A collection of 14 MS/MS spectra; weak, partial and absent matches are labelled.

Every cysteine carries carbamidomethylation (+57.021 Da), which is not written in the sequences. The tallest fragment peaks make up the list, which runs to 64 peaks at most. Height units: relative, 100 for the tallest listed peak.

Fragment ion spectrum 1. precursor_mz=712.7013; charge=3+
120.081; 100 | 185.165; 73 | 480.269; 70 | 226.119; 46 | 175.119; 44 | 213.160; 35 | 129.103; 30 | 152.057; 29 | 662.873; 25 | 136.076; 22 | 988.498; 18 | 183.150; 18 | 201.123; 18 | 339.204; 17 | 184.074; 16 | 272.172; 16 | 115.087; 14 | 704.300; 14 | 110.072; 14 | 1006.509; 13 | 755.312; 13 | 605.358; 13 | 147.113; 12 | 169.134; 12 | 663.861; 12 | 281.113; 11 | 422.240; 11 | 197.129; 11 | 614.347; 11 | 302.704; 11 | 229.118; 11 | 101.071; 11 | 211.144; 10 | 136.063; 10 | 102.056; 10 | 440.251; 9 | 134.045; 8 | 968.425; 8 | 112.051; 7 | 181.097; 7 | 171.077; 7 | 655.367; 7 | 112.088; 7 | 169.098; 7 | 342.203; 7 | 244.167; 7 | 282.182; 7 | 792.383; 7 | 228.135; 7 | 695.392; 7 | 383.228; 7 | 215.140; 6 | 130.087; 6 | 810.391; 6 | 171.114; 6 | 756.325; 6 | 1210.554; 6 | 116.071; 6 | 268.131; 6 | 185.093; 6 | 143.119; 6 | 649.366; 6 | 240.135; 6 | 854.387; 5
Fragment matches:
  175.119 y1
  480.269 y4
  810.391 y7
  1006.509 y9
  213.160 b2
  792.383 y7-H2O
  988.498 y9-H2O
  282.182 b3-H2O
  383.228 b4-H2O
  185.165 a2
  339.204 internal-LPQ
  101.071 immonium Q
  110.072 immonium H
  112.088 immonium R-NH3
Likeliest peptide: IVSTPLPQLT[+79.9663]PVQSDPHAR
Probability: 75%
Close rivals: IVST[+79.9663]PLPQLTPVQSDPHAR, probability 10%; IVS[+79.9663]TPLPQLTPVQSDPHAR, probability 5%
Protein: Zinc finger PHD-type domain-containing protein (NCU09388, Q7SCV6)

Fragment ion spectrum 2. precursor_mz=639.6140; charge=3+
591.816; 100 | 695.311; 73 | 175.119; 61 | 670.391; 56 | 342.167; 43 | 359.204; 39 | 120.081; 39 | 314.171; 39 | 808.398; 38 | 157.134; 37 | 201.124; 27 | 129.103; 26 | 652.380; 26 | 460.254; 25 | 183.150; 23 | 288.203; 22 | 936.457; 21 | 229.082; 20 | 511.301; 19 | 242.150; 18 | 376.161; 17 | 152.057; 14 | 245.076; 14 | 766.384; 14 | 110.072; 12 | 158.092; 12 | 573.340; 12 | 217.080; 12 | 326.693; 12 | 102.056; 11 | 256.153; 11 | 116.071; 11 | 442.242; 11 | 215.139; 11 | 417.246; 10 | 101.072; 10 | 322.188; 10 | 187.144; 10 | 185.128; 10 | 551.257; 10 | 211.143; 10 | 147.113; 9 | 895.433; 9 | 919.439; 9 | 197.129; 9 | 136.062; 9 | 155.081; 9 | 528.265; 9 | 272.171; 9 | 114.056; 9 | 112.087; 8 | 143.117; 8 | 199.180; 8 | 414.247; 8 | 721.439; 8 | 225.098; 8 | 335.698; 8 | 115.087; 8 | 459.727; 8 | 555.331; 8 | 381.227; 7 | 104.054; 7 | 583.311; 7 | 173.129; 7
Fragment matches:
  175.119 y1
  359.204 y3
  460.254 y4
  573.340 y5
  670.391 y6
  335.698 y6++
  185.128 b2
  158.092 y1-NH3
  442.242 y4-H2O
  555.331 y5-H2O
  652.380 y6-H2O
  326.693 y6-H2O++
  157.134 a2
  110.072 immonium H
  112.087 immonium R-NH3
  120.081 immonium F
Likeliest peptide: ALSHKS[+79.9663]S[+79.9663]FNDPLTPSR
Probability: 30%
Close rivals: ALS[+79.9663]HKSS[+79.9663]FNDPLTPSR, probability 30%; ALS[+79.9663]HKS[+79.9663]SFNDPLTPSR, probability 25%
Protein: Uncharacterized protein (NCU01277, Q7S7B5)

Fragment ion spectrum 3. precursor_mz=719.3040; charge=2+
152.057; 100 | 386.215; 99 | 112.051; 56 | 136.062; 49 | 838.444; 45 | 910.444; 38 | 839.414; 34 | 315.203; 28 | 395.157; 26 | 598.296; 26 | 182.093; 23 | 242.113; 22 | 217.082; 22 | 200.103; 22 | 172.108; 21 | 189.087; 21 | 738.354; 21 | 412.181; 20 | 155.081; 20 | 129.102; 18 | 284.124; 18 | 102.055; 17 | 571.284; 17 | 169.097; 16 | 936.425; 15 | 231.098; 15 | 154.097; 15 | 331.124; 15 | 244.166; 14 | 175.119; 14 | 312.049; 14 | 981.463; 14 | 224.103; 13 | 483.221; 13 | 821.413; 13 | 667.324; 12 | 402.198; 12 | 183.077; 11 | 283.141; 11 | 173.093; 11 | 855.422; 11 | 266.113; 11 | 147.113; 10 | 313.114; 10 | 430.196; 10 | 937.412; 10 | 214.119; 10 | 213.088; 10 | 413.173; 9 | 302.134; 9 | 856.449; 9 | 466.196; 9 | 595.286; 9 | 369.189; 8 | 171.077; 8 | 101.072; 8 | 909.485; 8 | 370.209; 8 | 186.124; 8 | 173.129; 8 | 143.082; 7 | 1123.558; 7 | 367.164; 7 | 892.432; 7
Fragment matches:
  175.119 y1
  386.215 y3
  598.296 y5
  217.082 b2
  331.124 b4
  430.196 b5
  369.189 y3-NH3
  738.354 y7-H3PO4
  910.444 y9-H3PO4
  1123.558 y12-H3PO4
  313.114 b4-H2O
  412.181 b5-H2O
  483.221 b6-H2O
  189.087 a2
  402.198 a5
  214.119 internal-GGV
  102.055 immonium E
Likeliest peptide: SEGGVATAS[+79.9663]PDPNR
Probability: 99%
Close rivals: none
Error: +0.1 ppm | Protein: Myb-like domain-containing protein (NCU16541, V5IND8) | Order taken from the database: S1-E2, A6-S9, P10-D11, P12-N13

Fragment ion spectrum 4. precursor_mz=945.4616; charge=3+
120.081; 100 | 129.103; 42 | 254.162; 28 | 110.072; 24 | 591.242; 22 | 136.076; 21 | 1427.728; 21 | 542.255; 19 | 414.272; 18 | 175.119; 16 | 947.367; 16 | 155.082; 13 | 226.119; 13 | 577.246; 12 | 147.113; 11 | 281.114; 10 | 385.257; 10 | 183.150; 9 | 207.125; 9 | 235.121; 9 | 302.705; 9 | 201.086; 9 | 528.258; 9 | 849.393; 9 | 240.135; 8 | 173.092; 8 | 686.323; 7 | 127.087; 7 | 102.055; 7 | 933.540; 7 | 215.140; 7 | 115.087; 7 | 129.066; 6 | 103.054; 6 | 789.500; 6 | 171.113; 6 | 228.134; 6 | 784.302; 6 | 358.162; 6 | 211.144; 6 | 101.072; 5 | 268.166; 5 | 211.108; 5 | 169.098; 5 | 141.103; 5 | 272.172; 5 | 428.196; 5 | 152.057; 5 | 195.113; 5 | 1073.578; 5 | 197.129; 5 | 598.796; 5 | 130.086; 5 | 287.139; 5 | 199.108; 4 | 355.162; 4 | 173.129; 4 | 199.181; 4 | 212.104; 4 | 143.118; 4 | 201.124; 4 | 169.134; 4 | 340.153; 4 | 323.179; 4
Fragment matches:
  175.119 y1
  385.257 y3
  1073.578 y9
  1427.728 y12
  254.162 b2
  784.302 b6
  947.367 b7
  591.242 b9++
  323.179 b3-H3PO4
  686.323 b6-H3PO4
  849.393 b7-H3PO4
  542.255 b9-H3PO4++
  598.796 b10-H3PO4++
  183.150 internal-IP-CO
  207.125 internal-PH-CO
  211.144 internal-IP
  226.119 internal-PQ
  235.121 internal-PH
  355.162 internal-PQE
  101.072 immonium Q
  102.055 immonium E
  110.072 immonium H
  120.081 immonium F
  136.076 immonium Y
Likeliest peptide: RPS[+79.9663]FTDYPHIIPQETQSMQIPLR
Probability: 65%
Close rivals: RPSFT[+79.9663]DYPHIIPQETQSMQIPLR, probability 25%
Protein: DUF7514 domain-containing protein (NCU08391, V5IPP0)

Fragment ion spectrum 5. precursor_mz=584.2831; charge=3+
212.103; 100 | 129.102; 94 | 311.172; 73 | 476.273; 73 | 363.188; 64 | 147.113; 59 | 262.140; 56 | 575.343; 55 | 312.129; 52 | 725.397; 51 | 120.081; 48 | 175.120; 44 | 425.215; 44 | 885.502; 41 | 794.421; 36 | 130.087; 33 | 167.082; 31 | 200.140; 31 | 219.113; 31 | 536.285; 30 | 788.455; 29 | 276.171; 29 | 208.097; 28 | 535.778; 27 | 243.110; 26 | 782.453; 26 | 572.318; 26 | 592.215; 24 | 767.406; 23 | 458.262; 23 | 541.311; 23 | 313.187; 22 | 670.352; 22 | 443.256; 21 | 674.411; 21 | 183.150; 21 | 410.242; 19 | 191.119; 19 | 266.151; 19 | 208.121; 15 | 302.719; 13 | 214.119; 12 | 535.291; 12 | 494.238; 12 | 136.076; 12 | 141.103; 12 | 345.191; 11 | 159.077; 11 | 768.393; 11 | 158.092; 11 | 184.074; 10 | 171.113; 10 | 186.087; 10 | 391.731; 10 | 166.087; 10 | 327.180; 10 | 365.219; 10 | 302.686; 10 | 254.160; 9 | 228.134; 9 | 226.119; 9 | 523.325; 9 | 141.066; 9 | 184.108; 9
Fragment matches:
  147.113 y1
  262.140 y2
  363.188 y3
  476.273 y4
  575.343 y5
  674.411 y6
  788.455 y7
  885.502 y8
  443.256 y8++
  243.110 b2
  129.102 y1-H2O
  130.087 y1-NH3
  458.262 y4-H2O
  312.129 b3-H3PO4
  425.215 b4-H3PO4
  592.215 b5-H2O
  311.172 internal-PNV
  313.187 internal-NVV
  410.242 internal-PNVV
  523.325 internal-PNVVL
Likeliest peptide: NQS[+79.9663]LSANAPNVVLTDK
Probability: 95%
Close rivals: none
Error: -1.4 ppm | Protein: Protein sip-5 (sip-5, Q7S6X4) | Order taken from the database: N1-Q2, S3-A8

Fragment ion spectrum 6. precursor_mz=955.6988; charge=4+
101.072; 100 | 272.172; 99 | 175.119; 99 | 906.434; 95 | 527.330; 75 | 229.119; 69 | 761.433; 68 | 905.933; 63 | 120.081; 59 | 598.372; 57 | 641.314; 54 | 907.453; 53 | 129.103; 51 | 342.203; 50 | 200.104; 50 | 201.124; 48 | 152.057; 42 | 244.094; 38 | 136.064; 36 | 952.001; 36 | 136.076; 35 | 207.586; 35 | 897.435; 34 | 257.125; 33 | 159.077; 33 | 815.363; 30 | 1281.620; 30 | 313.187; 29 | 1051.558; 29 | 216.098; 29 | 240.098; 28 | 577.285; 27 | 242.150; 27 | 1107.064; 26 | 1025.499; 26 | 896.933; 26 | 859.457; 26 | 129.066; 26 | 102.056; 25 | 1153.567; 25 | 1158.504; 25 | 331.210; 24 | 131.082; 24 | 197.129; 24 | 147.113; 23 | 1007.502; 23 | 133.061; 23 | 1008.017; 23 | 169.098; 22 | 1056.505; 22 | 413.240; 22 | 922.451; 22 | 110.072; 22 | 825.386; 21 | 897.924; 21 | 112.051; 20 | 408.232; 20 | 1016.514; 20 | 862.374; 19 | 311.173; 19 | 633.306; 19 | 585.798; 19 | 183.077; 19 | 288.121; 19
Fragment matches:
  175.119 y1
  527.330 y5
  598.372 y6
  761.433 y7
  201.124 b2
  897.435 b8
  1025.499 b9
  1153.567 b10
  577.285 b10++
  1281.620 b11
  641.314 b11++
  311.173 b3-H2O
  1007.502 b9-H2O
  257.125 internal-AQG
  313.187 internal-IQA
  101.072 immonium Q
  110.072 immonium H
  136.076 immonium Y
Likeliest peptide: LSQQTTHTQQQIQAQGQSYSRPTS[+79.9663]T[+79.9663]LYAPIAAR
Probability: 10%
Close rivals: LSQQTTHTQQQIQAQGQS[+79.9663]YSRPTS[+79.9663]TLYAPIAAR, probability 10%; LSQQTTHTQQQIQAQGQS[+79.9663]YS[+79.9663]RPTSTLYAPIAAR, probability 10%; LSQQTTHTQQQIQAQGQS[+79.9663]YSRPTST[+79.9663]LYAPIAAR, probability 10%

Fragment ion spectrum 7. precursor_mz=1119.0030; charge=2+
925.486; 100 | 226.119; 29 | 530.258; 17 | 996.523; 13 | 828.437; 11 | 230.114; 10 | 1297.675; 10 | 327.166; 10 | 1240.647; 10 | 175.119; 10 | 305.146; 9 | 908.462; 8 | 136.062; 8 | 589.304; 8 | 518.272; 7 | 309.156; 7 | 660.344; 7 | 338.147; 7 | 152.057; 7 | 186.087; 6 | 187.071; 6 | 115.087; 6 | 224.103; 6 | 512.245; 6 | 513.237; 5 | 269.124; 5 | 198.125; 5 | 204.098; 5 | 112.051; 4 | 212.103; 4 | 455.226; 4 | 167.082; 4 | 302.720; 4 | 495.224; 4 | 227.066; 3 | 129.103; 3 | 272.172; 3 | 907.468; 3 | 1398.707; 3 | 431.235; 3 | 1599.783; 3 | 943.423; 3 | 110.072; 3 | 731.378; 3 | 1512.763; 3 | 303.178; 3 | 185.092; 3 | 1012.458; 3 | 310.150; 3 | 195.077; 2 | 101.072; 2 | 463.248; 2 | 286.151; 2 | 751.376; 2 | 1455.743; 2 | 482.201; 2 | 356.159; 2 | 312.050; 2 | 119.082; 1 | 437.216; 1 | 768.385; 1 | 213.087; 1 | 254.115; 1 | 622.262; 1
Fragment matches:
  175.119 y1
  303.178 y2
  431.235 y3
  518.272 y4
  589.304 y5
  660.344 y6
  731.378 y7
  828.437 y8
  925.486 y9
  996.523 y10
  1240.647 y12
  1297.675 y13
  1398.707 y14
  1455.743 y15
  1512.763 y16
  1599.783 y17
  286.151 y2-NH3
  907.468 y9-H2O
  908.462 y9-NH3
  185.092 b2-H3PO4
  212.103 internal-AAS-H2O
  230.114 internal-AAS
  269.124 internal-PGN
  356.159 internal-SPGN
  101.072 immonium Q
Likeliest peptide: TT[+79.9663]SPGNSGGTGPFAPPAAASQQR
Probability: 40%
Close rivals: TTS[+79.9663]PGNSGGTGPFAPPAAASQQR, probability 30%; T[+79.9663]TSPGNSGGTGPFAPPAAASQQR, probability 20%; TTSPGNS[+79.9663]GGTGPFAPPAAASQQR, probability 5%
Protein: Mso1 N-terminal domain-containing protein (NCU04151, Q1K7K8)

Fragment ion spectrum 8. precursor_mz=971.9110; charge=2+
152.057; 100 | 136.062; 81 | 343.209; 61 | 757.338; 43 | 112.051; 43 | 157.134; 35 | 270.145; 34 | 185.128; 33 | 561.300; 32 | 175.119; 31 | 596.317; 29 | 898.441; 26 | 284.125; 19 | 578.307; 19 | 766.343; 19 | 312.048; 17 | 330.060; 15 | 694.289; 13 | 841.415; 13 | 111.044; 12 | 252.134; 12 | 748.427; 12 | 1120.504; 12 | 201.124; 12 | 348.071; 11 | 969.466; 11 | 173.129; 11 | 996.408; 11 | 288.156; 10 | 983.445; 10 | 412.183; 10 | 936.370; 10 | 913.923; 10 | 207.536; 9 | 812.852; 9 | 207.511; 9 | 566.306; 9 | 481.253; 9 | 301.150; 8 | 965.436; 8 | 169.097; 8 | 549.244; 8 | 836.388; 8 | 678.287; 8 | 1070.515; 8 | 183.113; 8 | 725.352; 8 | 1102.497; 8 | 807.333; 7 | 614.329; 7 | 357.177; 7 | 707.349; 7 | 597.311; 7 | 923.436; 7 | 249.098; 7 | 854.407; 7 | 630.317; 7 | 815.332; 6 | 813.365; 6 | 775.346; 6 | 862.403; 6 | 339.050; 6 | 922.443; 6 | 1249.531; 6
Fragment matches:
  175.119 y1
  343.209 y3
  694.289 y6
  815.332 y14++
  185.128 b2
  725.352 b7
  862.403 b8
  1120.504 b10
  1249.531 b11
  596.317 y6-H3PO4
  854.407 y8-H3PO4
  983.445 y9-H3PO4
  766.343 y14-H3PO4++
  707.349 b7-H2O
  1102.497 b10-H2O
  157.134 a2
  284.125 internal-PAD
  412.183 internal-PADQ
  549.244 internal-PADQH
  678.287 internal-PADQHE
Likeliest peptide: ALEPADQHEEEPSS[+79.9663]PAR
Probability: 90%
Close rivals: ALEPADQHEEEPS[+79.9663]SPAR, probability 5%
Error: -1.6 ppm | Protein: Actin binding protein (NCU10073, Q7S016) | Order taken from the database: A1-L2, P4-Q7, P12-S14, P15-A16

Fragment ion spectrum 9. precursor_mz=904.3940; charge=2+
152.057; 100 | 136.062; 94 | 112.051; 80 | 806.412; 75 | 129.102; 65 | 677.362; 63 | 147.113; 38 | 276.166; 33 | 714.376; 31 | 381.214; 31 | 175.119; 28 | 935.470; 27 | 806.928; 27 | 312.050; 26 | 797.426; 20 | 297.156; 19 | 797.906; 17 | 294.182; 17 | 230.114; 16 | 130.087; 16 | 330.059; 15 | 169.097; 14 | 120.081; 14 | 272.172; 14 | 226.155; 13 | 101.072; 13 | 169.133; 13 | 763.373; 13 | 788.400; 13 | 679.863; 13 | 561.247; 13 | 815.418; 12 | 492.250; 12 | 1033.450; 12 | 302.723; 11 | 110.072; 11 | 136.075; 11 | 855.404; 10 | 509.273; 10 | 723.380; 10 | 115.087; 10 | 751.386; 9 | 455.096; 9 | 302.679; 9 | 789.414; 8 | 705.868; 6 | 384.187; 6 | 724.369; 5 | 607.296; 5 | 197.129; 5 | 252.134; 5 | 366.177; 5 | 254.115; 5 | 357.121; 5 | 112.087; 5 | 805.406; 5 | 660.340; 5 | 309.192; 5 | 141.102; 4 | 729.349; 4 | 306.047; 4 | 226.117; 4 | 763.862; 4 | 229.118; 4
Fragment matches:
  147.113 y1
  294.182 y2
  381.214 y3
  509.273 y4
  677.362 y6
  129.102 y1-H2O
  130.087 y1-NH3
  492.250 y4-NH3
  660.340 y6-NH3
  788.400 y7-NH3
  679.863 y12-H3PO4++
  723.380 y13-H3PO4++
  763.862 y13-NH3++
  254.115 b3-H3PO4
  1033.450 b9-H3PO4
  855.404 precursor-H3PO4++
  297.156 internal-QPA
  384.187 internal-PAQS
  101.072 immonium Q
  112.087 immonium R-NH3
  120.081 immonium F
Likeliest peptide: S[+79.9663]PSRQS[+79.9663]TVQPAQSFK
Probability: 45%
Close rivals: S[+79.9663]PSRQST[+79.9663]VQPAQSFK, probability 35%; S[+79.9663]PS[+79.9663]RQSTVQPAQSFK, probability 5%; SPS[+79.9663]RQST[+79.9663]VQPAQSFK, probability 5%
Protein: ADF-H domain-containing protein (NCU00432, U9W3H7)

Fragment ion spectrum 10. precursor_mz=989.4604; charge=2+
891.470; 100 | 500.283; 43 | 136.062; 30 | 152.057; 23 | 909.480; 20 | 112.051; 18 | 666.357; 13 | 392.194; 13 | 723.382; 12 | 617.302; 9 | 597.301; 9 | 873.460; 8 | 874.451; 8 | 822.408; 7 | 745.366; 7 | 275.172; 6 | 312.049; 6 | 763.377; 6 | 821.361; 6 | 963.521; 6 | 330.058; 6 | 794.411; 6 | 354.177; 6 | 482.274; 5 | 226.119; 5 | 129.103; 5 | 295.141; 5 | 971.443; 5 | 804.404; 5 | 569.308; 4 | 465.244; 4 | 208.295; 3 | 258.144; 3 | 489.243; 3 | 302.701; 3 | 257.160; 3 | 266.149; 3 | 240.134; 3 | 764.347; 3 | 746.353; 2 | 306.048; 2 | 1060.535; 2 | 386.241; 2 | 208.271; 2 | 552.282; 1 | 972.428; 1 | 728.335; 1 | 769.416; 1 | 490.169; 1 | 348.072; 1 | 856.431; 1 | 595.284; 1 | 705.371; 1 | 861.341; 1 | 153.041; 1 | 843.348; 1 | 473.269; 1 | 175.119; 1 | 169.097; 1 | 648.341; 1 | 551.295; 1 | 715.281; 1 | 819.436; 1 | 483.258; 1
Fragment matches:
  386.241 y4
  473.269 y5
  769.416 y8
  963.521 y10
  129.103 y1-H2O
Likeliest peptide: S[+79.9663]ASPVKT[+79.9663]PSPPPAQSPAAK
Probability: 35%
Close rivals: S[+79.9663]ASPVKTPS[+79.9663]PPPAQSPAAK, probability 15%

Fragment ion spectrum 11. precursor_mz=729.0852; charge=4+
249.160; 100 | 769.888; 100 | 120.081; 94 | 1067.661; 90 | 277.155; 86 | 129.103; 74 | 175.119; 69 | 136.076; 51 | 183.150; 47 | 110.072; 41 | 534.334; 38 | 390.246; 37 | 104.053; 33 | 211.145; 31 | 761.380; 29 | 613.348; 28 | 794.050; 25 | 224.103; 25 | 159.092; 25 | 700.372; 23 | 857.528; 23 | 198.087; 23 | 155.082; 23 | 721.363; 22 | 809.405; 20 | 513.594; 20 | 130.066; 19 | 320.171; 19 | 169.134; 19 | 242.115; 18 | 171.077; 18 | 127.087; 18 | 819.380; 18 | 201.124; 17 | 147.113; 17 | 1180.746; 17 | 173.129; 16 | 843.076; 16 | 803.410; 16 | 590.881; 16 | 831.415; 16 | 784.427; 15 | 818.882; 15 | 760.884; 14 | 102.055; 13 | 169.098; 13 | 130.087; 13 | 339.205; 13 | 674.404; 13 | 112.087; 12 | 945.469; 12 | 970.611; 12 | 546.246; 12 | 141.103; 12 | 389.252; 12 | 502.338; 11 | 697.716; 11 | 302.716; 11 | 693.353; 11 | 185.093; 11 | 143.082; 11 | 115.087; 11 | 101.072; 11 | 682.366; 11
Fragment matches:
  175.119 y1
  390.246 y3
  169.098 y4+++
  818.882 y15++
  546.246 y15+++
  320.171 b2
  613.348 b5
  700.372 b6
  831.415 b7
  945.469 b8
  784.427 y7-H3PO4
  721.363 y14-H3PO4++
  769.888 y15-H3PO4++
  682.366 b6-H2O
  102.055 immonium E
  104.053 immonium M
  112.087 immonium R-NH3
  136.076 immonium Y
  819.380 y15++ isotope
Likeliest peptide: RYPPVSMNNSMPGGENGSRPS[+79.9663]LDSKR
Probability: 70%
Close rivals: RYPPVSMNNSMPGGENGS[+79.9663]RPSLDSKR, probability 20%
Protein: non-specific serine/threonine protein kinase (stk-16, V5IQZ8)

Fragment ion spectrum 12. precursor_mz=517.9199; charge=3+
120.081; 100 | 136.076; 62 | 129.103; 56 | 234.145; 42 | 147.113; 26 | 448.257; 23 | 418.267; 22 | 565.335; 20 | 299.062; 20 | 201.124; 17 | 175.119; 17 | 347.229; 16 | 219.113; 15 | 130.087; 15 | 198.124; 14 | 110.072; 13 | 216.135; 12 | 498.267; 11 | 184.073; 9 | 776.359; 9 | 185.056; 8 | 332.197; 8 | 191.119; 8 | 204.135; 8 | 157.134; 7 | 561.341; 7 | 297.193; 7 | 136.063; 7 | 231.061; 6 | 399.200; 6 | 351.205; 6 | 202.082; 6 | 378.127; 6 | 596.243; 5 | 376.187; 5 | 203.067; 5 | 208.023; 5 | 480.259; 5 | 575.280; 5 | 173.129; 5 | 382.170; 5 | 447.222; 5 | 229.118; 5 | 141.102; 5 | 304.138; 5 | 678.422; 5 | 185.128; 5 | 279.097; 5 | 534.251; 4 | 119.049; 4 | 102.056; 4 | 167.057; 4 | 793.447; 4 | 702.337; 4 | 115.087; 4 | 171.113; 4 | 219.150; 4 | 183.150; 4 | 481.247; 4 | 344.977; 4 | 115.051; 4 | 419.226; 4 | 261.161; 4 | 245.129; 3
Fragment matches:
  147.113 y1
  234.145 y2
  347.229 y3
  418.267 y4
  565.335 y5
  678.422 y6
  793.447 y7
  202.082 b2
  596.243 b5
  129.103 y1-H2O
  130.087 y1-NH3
  216.135 y2-H2O
  201.124 y4-NH3++
  184.073 b2-H2O
  185.056 b2-NH3
  399.200 b4-H3PO4
  498.267 b5-H3PO4
  776.359 b7-H3PO4
  157.134 internal-AL-CO
  185.128 internal-AL
  191.119 internal-FA-CO
  219.113 internal-FA
  229.118 internal-DI
  261.161 internal-IF
  279.097 internal-YD
  332.197 internal-IFA
  376.187 internal-DIF
  419.226 internal-FALS
  447.222 internal-DIFA
  120.081 immonium F
  136.076 immonium Y
Likeliest peptide: SNS[+79.9663]KVYDIFALSK
Probability: 90%
Close rivals: S[+79.9663]NSKVYDIFALSK, probability 5%
Error: -0.2 ppm | Protein: Stress activated MAP kinase interacting protein Sin1 (NCU00324, Q7RZP0) | Order taken from the database: S1-N2, S3-V5

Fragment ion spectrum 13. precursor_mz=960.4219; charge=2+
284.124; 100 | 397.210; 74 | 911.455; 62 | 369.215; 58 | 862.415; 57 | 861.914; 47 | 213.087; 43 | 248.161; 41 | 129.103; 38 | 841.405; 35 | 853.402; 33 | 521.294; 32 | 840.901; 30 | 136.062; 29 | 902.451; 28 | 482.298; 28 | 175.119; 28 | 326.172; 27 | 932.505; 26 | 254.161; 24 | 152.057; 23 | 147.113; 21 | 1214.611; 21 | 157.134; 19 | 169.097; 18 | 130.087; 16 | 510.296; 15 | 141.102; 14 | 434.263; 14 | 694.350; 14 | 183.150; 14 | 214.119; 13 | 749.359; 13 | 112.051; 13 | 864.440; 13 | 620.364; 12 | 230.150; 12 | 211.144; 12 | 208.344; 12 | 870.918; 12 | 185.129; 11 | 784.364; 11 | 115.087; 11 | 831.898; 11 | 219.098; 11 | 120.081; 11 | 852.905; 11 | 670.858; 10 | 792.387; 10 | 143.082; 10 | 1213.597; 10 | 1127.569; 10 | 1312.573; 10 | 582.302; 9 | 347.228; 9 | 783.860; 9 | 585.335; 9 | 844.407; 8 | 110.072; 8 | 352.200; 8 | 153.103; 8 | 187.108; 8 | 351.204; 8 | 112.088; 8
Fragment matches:
  147.113 y1
  248.161 y2
  347.228 y3
  434.263 y4
  521.294 y5
  620.364 y6
  932.505 y9
  211.144 b2
  326.172 b3
  397.210 b4
  510.296 b5
  129.103 y1-H2O
  130.087 y1-NH3
  230.150 y2-H2O
  1312.573 y13-H3PO4
  183.150 a2
  369.215 a4
  482.298 a5
  284.124 internal-PDA
Likeliest peptide: IPDAIS[+79.9663]GSS[+79.9663]PTNVSSVTK
Probability: 65%
Close rivals: IPDAIS[+79.9663]GS[+79.9663]SPTNVSSVTK, probability 20%; IPDAISGS[+79.9663]S[+79.9663]PTNVSSVTK, probability 10%
Protein: Restriction of telomere capping protein 4 (NCU08376, Q7SGN9)

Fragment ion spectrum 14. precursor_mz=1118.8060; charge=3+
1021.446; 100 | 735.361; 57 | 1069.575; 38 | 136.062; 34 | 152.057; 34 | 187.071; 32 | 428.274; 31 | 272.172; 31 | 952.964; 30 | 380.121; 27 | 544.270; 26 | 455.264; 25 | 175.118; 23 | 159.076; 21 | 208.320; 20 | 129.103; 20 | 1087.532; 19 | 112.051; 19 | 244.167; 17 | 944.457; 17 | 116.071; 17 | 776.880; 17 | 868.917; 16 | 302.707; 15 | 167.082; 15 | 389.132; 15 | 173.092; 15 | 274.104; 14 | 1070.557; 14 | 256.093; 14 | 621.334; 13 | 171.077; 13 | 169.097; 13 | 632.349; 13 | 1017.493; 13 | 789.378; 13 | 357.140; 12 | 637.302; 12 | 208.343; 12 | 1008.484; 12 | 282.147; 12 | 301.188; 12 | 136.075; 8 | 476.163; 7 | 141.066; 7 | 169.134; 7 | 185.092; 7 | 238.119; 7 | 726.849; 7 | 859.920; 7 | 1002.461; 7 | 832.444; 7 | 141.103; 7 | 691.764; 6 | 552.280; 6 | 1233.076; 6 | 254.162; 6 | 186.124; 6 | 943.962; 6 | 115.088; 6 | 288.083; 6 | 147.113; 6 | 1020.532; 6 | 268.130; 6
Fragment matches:
  175.118 y1
  272.172 y2
  428.274 y3
  1087.532 y10
  544.270 y10++
  637.302 y12++
  735.361 y14++
  187.071 b2
  274.104 b3
  254.162 y2-H2O
  726.849 y14-NH3++
  776.880 y15-H3PO4++
  868.917 y17-H3PO4++
  952.964 y19-H3PO4++
  1017.493 y20-H3PO4++
  256.093 b3-H2O
  357.140 b4-H2O
  159.076 a2
  288.083 internal-GDD
  389.132 internal-TGDD
Likeliest peptide: GESTGDDITMTDEPAPST[+79.9663]PVADSANTGNDRPR
Probability: 85%
Close rivals: GESTGDDITMTDEPAPS[+79.9663]TPVADSANTGNDRPR, probability 5%
Error: -0.9 ppm | Protein: ubiquitinyl hydrolase 1 (NCU02281, Q7S587) | Order taken from the database: G1-E2, T4-T18, P19-V20, A21-D22, S23-D29

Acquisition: Sample origin: Neurospora crassa. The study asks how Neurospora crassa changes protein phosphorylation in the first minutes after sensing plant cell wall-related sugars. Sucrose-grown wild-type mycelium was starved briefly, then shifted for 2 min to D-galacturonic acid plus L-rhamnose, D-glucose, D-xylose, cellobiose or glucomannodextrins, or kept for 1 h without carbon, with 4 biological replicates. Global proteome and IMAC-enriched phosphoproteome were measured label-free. The digestion used trypsin. Acquisition was done on Q Exactive.